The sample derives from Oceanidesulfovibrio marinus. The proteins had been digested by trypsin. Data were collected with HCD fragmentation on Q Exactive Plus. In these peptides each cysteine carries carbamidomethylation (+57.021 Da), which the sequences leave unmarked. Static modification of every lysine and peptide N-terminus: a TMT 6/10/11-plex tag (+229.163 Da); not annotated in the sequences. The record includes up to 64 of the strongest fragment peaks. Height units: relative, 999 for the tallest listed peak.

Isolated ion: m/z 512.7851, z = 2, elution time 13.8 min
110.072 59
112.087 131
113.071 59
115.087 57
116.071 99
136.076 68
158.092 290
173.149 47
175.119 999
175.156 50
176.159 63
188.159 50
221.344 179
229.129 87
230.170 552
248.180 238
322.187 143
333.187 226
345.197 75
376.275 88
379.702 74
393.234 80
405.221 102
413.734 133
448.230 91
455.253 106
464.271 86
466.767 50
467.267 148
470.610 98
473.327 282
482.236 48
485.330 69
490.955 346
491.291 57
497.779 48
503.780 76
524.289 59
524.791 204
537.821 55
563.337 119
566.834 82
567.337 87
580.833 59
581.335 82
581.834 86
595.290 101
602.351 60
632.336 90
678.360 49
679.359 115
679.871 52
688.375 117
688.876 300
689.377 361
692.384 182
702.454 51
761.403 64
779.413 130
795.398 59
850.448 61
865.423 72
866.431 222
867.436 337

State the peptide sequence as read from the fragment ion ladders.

The neutral mass of the precursor (m/z 512.7851, 2+) is 1023.556 Da.

y series, C-terminal residue first, counted from water plus a proton (19.018):
y1 175.119: +156.101 = R
y3 333.187: +158.068 = a gap consistent with A + S, or G + T
y? 632.336: +299.149 = a gap consistent with L/I + W
Final y -> MH+: 392.23 = Y with the terminal +229.16

b ions, from the N-terminus, starting at a proton (1.007):
b1 393.234: +392.227 = Y with the terminal +229.16
b2 464.271: +71.037 = A
b3 563.337: +99.066 = V
b4 692.384: +129.047 = E
b5 779.413: +87.029 = S
b6 850.448: +71.035 = A
From the final b ion to the full peptide (MH+, water subtracted): 156.10 = R

Result: YAVESAR, 1023.555 Da (calculated).

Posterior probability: 0.95
Fragment matches: 112.087 = R-NH3 immonium, 136.076 = Y immonium, 158.092 = y1-NH3, 175.119 = y1, 229.129 = y2-NH3, 230.170 = tag ion, 333.187 = y3, 393.234 = b1, 464.271 = b2, 503.780 = parent-H2O²⁺, 563.337 = b3, 632.336 = y6, 692.384 = b4, 761.403 = b5-H2O, 779.413 = b5, 850.448 = b6